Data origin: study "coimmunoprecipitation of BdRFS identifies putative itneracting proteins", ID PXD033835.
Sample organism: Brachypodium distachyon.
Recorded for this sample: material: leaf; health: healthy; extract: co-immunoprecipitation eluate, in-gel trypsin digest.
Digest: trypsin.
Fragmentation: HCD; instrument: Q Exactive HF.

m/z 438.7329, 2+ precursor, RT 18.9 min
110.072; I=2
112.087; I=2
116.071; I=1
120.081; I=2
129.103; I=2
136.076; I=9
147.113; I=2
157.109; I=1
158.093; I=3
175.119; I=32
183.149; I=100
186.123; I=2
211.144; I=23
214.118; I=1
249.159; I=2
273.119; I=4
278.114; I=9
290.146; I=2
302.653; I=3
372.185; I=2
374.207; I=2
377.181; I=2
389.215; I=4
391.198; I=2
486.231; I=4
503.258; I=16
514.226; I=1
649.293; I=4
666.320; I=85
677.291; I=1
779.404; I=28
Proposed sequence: PIYNVDR
Confidence: 0.99
Also possible: none found
Calculated monoisotopic mass: 875.4501 Da
Precursor mass error: +1.3 ppm
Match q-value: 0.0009
From protein: glutamate synthase (ferredoxin) (LOC100827937, I1GRK9)
Position in protein: 1356-1362
Species: Brachypodium distachyon
Termini: one end was not made by the enzyme
Assigned peaks: 112.09 imm. R-NH3; 136.08 imm. Y; 157.11 y(1)-H2O; 158.09 y(1)-NH3; 175.12 y(1); 183.15 a(2); 186.12 internal NV-CO; 211.14 b(2); 214.12 internal NV; 273.12 y(2)-NH3; 278.11 internal YN; 290.15 y(2); 372.19 y(3)-NH3; 374.21 b(3); 377.18 internal YNV; 389.22 y(3); 391.20 internal IYN; 486.23 y(4)-NH3; 503.26 y(4); 649.29 y(5)-NH3; 666.32 y(5); 779.40 y(6)